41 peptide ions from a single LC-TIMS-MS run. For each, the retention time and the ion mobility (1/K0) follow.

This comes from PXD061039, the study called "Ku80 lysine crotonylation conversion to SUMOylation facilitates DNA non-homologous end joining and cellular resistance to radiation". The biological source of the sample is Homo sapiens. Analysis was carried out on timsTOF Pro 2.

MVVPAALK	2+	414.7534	31.8	0.857
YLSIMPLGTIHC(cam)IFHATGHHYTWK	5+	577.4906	47.0	0.896
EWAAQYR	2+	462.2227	21.6	0.822
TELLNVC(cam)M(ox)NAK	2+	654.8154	35.3	0.977
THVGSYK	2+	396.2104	9.7	0.755
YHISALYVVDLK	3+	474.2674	43.6	0.804
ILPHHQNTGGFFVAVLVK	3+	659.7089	42.4	0.979
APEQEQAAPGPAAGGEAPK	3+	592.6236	16.0	0.925
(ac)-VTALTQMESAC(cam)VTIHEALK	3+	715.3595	33.5	0.971
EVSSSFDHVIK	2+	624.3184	25.2	0.953
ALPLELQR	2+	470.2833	25.0	0.830
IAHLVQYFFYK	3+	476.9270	45.0	0.829
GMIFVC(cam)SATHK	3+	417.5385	27.8	0.758
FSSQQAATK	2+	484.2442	10.7	0.836
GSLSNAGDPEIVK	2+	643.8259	24.6	0.944
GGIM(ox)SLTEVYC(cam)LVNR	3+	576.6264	57.7	0.861
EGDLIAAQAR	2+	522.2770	22.3	0.842
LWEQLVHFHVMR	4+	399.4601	44.7	0.757
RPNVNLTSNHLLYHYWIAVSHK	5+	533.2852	38.6	0.830
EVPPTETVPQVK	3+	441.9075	27.1	0.767
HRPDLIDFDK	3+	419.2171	26.7	0.743
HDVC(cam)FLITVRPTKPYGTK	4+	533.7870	32.9	0.842
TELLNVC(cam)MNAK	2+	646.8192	35.3	0.967
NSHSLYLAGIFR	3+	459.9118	42.5	0.792
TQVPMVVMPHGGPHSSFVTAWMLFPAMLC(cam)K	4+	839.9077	58.9	0.966
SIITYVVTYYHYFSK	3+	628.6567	57.7	0.914
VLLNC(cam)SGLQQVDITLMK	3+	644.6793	44.4	0.966
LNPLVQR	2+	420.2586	19.5	0.804
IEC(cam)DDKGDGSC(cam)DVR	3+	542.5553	10.9	0.820
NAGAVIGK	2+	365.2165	13.1	0.730
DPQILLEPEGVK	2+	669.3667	58.2	0.970
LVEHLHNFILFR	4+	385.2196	41.1	0.793
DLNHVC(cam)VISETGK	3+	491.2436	26.5	0.829
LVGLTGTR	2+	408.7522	24.7	0.785
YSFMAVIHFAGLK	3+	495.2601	53.8	0.831
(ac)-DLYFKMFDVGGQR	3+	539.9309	52.1	0.812
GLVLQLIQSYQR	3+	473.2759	52.6	0.807
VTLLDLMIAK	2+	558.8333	57.9	0.914
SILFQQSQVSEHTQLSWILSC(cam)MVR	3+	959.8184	57.7	1.051
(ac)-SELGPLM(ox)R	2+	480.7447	25.1	0.847
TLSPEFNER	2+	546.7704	25.0	0.865